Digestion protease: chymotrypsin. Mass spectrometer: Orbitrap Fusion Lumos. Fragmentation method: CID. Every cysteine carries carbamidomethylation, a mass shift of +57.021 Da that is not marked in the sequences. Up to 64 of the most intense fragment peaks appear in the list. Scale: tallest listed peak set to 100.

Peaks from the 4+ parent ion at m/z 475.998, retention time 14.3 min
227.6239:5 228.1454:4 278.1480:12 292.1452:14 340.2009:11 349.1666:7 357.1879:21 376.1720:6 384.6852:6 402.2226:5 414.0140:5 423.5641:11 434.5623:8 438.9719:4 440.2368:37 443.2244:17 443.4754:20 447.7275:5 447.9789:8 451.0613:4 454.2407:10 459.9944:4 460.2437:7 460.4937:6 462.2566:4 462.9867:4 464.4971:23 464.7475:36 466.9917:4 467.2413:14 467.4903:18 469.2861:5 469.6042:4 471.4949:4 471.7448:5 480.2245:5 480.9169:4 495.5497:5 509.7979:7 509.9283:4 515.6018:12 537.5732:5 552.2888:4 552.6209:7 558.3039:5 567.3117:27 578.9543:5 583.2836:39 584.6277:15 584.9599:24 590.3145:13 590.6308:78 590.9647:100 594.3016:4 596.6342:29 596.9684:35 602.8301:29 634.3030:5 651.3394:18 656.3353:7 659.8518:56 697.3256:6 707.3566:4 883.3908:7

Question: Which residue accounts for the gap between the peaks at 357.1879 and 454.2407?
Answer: A residue mass of 97.0528, that of proline (P), matches the observed gap of 97.0528.

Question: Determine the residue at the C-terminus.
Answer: Leucine or isoleucine, written L/I.

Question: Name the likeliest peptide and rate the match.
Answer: AREPENADKTAKAKGSDL (99%)

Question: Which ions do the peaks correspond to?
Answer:
b4^2 227.62
b2 228.15
b5^2 292.15
y10^3 340.20
b6^2 349.17
b3 357.19
b7-NH3^2 376.17
b7^2 384.69
y12^3 402.22
y13^3 440.24
b4 454.24
precursor-H2O^4 471.49
precursor-NH3^4 471.74
y10^2 509.80
y15^3 515.60
b16^3 552.29
b16^3+i 552.62
y11-H2O^2 558.30
y11^2 567.31
b5 583.28
y6 590.31
b17^3 590.63
b17^3+i 590.96
y12^2 602.83
y13-NH3^2 651.34
b12^2 656.34
y13^2 659.85
b6 697.33
b8 883.39